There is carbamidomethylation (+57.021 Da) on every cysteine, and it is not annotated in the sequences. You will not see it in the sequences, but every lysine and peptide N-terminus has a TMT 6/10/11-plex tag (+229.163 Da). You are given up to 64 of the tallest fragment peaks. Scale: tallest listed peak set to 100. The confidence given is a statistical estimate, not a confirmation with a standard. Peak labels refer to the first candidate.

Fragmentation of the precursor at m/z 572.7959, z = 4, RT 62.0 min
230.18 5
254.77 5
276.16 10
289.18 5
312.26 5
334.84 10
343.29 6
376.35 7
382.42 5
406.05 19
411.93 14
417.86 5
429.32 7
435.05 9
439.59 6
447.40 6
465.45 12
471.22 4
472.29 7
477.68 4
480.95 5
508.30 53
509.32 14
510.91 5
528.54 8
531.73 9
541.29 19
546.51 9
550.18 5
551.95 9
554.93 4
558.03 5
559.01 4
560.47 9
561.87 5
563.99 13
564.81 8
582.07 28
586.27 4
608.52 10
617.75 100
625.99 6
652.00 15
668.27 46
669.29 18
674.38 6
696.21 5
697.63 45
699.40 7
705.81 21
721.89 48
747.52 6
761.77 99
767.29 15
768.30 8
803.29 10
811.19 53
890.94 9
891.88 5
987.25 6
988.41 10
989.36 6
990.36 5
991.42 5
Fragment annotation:
312.26 → y2 +HR
508.30 → y4 +PV
254.77 → y4 2+
668.27 → y5 +C
334.84 → y5 2+
767.29 → y6 +V
528.54 → y8 2+ +CQ
563.99 → y9 2+ +A
531.73 → b8 2+
582.07 → b9 2+ +T
617.75 → b10 2+ +A
697.63 → b11 2+ +C
761.77 → b12 2+ +Q
811.19 → b13 2+ +V
890.94 → b14 2+ +C
608.52 → b10-H2O 2+
586.27 → a3
705.81 → y13-H2O 2+ or b17 3+
509.32 → y4 iso1
669.29 → y5 iso1
768.30 → y6 iso1
Plausible peptides:
1. VREVFGSGTACQVCPVHR: very high
PTMs: only the fixed ones
Molecular formula: C94[13C]4H159N30[15N]O28S2
Share of listed intensity explained: 62%
Bonds covered: 8 of 17
Neutral mass: 2287.154 Da
Residues the ladder does not order: V1-G8, P15-V16, H17-R18

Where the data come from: Source organism: Homo sapiens. Sample details: run type: fraction series; material: hiPSC-derived pancreatic endocrine cells and adult pancreatic islets (mixed in TMT pool); extract: basic pH reversed-phase peptide fraction. Protease: trypsin. Peptides were fragmented with CID and the spectra were recorded on Orbitrap Fusion. Fragment tolerance: 0.5 m/z.